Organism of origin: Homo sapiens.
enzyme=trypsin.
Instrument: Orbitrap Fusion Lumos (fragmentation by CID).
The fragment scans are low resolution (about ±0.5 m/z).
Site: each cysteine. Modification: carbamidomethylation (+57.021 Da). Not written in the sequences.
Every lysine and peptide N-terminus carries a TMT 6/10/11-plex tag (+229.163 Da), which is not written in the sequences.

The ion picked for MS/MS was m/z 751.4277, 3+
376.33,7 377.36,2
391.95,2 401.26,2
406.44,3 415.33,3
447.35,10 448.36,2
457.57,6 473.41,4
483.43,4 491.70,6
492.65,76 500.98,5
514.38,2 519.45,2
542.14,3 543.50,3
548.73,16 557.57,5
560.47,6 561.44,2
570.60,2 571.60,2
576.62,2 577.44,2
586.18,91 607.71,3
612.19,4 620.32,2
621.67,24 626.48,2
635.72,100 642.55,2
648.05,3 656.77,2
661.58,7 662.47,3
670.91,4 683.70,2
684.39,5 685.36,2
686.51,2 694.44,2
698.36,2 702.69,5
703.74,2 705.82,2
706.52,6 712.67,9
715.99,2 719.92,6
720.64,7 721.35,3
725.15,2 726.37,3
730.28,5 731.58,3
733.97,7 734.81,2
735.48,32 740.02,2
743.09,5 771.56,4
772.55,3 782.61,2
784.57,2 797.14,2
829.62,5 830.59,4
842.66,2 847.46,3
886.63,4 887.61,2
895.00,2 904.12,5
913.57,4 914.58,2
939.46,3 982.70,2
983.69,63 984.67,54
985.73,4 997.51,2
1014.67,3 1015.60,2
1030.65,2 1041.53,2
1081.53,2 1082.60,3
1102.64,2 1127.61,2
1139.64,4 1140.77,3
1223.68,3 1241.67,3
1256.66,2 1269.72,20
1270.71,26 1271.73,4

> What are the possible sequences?
GVHCVMSLGVPGPATLAK (prob. 0.99)

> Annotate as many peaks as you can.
[(376.33, "y1"), (447.35, "y2"), (560.47, "y3"), (829.62, "y6"), (886.63, "y7"), (983.69, "y8"), (492.65, "y8++"), (735.48, "y13++"), (913.57, "b6"), (586.18, "b9++"), (1269.72, "b10"), (635.72, "b10++"), (712.67, "b12++"), (377.36, "y1 M+1"), (448.36, "y2 M+1"), (887.61, "y7 M+1"), (914.58, "b6 M+1")]

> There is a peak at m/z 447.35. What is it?
The peak at m/z 447.35 belongs to y2, i.e. the last 2 residues (AK), charge 1+.

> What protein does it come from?
FLYWCH family member 2 (FLYWCH2, Q96CP2), residues 61 to 78.

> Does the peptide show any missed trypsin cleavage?
The peptide contains none.